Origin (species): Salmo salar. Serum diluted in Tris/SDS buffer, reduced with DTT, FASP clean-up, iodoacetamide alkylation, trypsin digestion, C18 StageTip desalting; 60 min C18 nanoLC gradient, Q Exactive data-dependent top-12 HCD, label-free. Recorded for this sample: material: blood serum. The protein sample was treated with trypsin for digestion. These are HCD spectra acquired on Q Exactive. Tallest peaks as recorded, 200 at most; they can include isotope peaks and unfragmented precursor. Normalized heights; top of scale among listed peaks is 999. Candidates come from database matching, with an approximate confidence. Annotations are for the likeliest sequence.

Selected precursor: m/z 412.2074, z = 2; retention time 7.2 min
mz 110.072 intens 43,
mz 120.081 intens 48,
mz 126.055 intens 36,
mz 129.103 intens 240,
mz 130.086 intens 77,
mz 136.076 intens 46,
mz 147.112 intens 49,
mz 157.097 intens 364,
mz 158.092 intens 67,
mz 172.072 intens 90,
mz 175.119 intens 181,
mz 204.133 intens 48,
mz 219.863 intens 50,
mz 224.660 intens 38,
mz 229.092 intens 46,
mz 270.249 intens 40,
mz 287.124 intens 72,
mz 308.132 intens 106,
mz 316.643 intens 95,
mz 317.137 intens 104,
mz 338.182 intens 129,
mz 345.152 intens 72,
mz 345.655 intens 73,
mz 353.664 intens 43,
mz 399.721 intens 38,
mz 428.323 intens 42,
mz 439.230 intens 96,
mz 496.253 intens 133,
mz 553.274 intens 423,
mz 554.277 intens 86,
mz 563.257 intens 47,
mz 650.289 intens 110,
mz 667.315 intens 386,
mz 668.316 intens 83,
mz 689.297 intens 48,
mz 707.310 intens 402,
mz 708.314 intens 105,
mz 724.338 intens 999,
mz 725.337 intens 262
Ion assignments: 175.12 is y1 +R; 338.18 is y2 +Y; 439.23 is y3 +T; 496.25 is y4 +G; 553.27 is y5 +G; 667.32 is y6 +N; 724.34 is y7 +G; 157.10 is b2 +VG; 158.09 is y1-NH3; 650.29 is y6-NH3; 707.31 is y7-NH3; 353.66 is y7-H2O²⁺; 129.10 is a2; 172.07 is int. GN; 229.09 is int. GNG; 136.08 is imm Y; 554.28 is y5 13C; 668.32 is y6 13C; 708.31 is y7-NH3 13C; 725.34 is y7 13C
Likeliest peptide: VGNGGTYR
Confidence: very high, 99%
Lower-ranked matches: none close
Matched intensity: 79%; Bond coverage: 7 of 7; Neutral mass: 822.400 Da; Stretches of unproven order: none